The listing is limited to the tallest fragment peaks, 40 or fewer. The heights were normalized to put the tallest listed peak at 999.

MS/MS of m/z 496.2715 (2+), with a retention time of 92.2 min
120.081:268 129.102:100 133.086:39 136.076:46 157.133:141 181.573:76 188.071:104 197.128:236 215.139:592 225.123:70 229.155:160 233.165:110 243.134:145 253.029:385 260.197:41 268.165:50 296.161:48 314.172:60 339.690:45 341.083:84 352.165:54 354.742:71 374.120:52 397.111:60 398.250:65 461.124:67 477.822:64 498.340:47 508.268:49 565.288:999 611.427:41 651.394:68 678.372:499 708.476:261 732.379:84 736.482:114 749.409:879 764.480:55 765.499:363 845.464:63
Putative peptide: ELALGRFW - very strong, 99%
Modified residues: none; Theoretical neutral mass: 990.5287 Da; Backbone bonds with an ion: 5 of 7; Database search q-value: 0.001; Protein's organism: Homo sapiens; Neutral mass: 990.528 Da; Order not fixed by the main ion series: E1-L2, F7-W8
Ions assigned:
| m/z | ion |
|---|---|
| 565.29 | y_4 |
| 749.41 | y_6 |
| 215.14 | a_2 |
| 678.37 | y_5 |
| 120.08 | imm F |
| 243.13 | b_2 |
| 732.38 | y_6-NH3 |
| 225.12 | b_2-H2O |
| 398.25 | int(ALGR) |
| 845.46 | y_7-NH3 |
| 314.17 | b_3 |
| 352.17 | y_2 |
| 508.27 | y_3 |
| 296.16 | b_3-H2O |
| 339.69 | y_5²⁺ |

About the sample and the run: The specimen is from Homo sapiens. Proteolytic enzyme: chymotrypsin. MS/MS on Orbitrap Eclipse, fragmentation by HCD.